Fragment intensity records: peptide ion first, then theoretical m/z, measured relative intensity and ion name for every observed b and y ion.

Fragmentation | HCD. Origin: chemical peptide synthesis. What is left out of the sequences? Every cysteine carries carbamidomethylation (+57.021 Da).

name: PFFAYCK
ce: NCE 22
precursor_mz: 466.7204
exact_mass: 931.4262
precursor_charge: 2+
mzs: [147.11, 245.13, 307.14, 392.20, 463.23, 470.21, 541.24, 688.31, 835.38]
intensities: [20, 53, 7, 13, 8, 7, 22, 100, 47]
assignment: ["y1", "b2", "y2", "b3", "b4", "y3", "y4", "y5", "y6"]

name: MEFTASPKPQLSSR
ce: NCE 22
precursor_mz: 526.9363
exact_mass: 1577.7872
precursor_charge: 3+
mzs: [175.12, 261.09, 344.19, 408.16, 408.24, 456.77, 500.28, 509.21, 535.80, 580.24, 586.33, 659.86, 667.28, 687.38, 724.38]
intensities: [1, 33, 2, 7, 1, 6, 21, 4, 24, 2, 34, 100, 1, 3, 19]
assignment: ["y1", "b2", "y6^2", "b3", "y7^2", "y8^2", "y9^2", "b4", "y10^2", "b5", "y11^2", "y12^2", "b6", "y6", "y13^2"]

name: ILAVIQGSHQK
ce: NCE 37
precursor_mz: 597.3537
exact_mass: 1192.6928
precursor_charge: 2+
mzs: [147.11, 227.18, 275.17, 298.21, 397.28, 399.22, 412.23, 448.75, 484.27, 499.26, 540.81, 556.28, 684.34, 797.43, 896.49, 967.53, 1080.62]
intensities: [15, 100, 10, 71, 13, 8, 23, 4, 4, 10, 4, 46, 26, 67, 29, 68, 8]
assignment: ["y1", "b2", "y2", "b3", "b4", "y7^2", "y3", "y8^2", "y9^2", "y4", "y10^2", "y5", "y6", "y7", "y8", "y9", "y10"]

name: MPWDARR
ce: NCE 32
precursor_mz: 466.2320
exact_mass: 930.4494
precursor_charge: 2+
mzs: [175.12, 229.10, 259.15, 331.22, 352.19, 400.71, 402.26, 415.18, 517.28, 530.21, 703.36, 800.42]
intensities: [35, 5, 2, 1, 10, 100, 15, 3, 9, 7, 9, 7]
assignment: ["y1", "b2", "y4^2", "y2", "y5^2", "y6^2", "y3", "b3", "y4", "b4", "y5", "y6"]

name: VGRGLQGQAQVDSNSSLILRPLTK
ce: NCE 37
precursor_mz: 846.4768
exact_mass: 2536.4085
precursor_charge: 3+
mzs: [147.11, 248.16, 334.70, 398.72, 434.24, 458.30, 483.30, 611.36, 614.40, 668.38, 727.48, 796.44, 840.57, 867.48, 953.65, 995.54, 1040.68, 1127.71, 1209.63, 1328.79, 1443.82, 1542.89]
intensities: [48, 36, 22, 34, 40, 58, 48, 84, 60, 60, 100, 87, 66, 94, 48, 87, 79, 66, 39, 48, 60, 39]
assignment: ["y1", "y2", "b7^2", "b8^2", "b9^2", "y4", "b5", "b6", "y5", "b7", "y6", "b8", "y7", "b9", "y8", "b10", "y9", "y10", "b12", "y12", "y13", "y14"]

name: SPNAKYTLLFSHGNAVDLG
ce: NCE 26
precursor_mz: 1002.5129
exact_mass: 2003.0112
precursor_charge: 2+
mzs: [370.17, 498.27, 661.33, 782.38, 801.41, 850.94, 869.41, 908.45, 965.00, 988.55, 1016.48, 1129.56, 1343.70, 1506.76]
intensities: [36, 19, 19, 14, 47, 63, 17, 100, 50, 18, 24, 17, 21, 35]
assignment: ["b4", "b5", "b6", "y8", "b15^2", "b16^2", "y9", "b17^2", "b18^2", "b9", "y10", "y11", "y13", "y14"]

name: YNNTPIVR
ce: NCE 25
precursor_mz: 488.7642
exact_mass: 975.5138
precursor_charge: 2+
mzs: [175.12, 242.67, 274.19, 278.11, 293.19, 350.21, 387.27, 392.16, 407.23, 484.32, 493.20, 585.37, 590.26, 699.41, 703.34, 802.41, 813.46]
intensities: [11, 2, 5, 49, 1, 1, 2, 10, 4, 100, 13, 29, 1, 83, 1, 1, 27]
assignment: ["y1", "y4^2", "y2", "b2", "y5^2", "y6^2", "y3", "b3", "y7^2", "y4", "b4", "y5", "b5", "y6", "b6", "b7", "y7"]

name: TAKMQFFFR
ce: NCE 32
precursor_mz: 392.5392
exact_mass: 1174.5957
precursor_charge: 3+
mzs: [173.09, 175.12, 235.13, 301.19, 308.67, 322.19, 432.23, 469.26, 502.26, 537.78, 560.29, 616.32, 707.35, 744.38, 875.42, 1003.52]
intensities: [12, 61, 4, 6, 1, 83, 13, 100, 11, 2, 10, 58, 2, 47, 88, 1]
assignment: ["b2", "y1", "y3^2", "b3", "y4^2", "y2", "b4", "y3", "y7^2", "y8^2", "b5", "y4", "b6", "y5", "y6", "y7"]

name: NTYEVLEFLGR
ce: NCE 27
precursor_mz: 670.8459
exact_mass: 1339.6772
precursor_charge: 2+
mzs: [175.12, 216.10, 232.14, 379.16, 492.29, 621.34, 734.42, 833.49, 962.53, 1125.59]
intensities: [31, 44, 17, 17, 30, 41, 84, 68, 76, 100]
assignment: ["y1", "b2", "y2", "b3", "y4", "y5", "y6", "y7", "y8", "y9"]

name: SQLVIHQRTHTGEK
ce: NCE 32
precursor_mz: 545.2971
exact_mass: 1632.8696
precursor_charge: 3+
mzs: [147.11, 216.10, 329.18, 333.18, 428.25, 434.22, 478.75, 547.28, 571.28, 603.82, 653.35, 709.90, 744.39, 806.45, 828.43, 956.49, 1093.55]
intensities: [8, 58, 16, 7, 3, 7, 4, 35, 3, 46, 57, 100, 3, 2, 3, 7, 5]
assignment: ["y1", "b2", "b3", "y3", "b4", "y4", "y8^2", "y9^2", "y5", "y10^2", "y11^2", "y12^2", "b13^2", "b7", "y7", "y8", "y9"]

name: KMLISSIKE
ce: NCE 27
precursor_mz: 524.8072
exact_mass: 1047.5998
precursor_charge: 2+
mzs: [148.06, 276.16, 563.30, 676.39, 773.46, 789.47, 920.51]
intensities: [100, 13, 8, 8, 18, 15, 12]
assignment: ["y1", "y2", "y5", "y6", "b7", "y7", "y8"]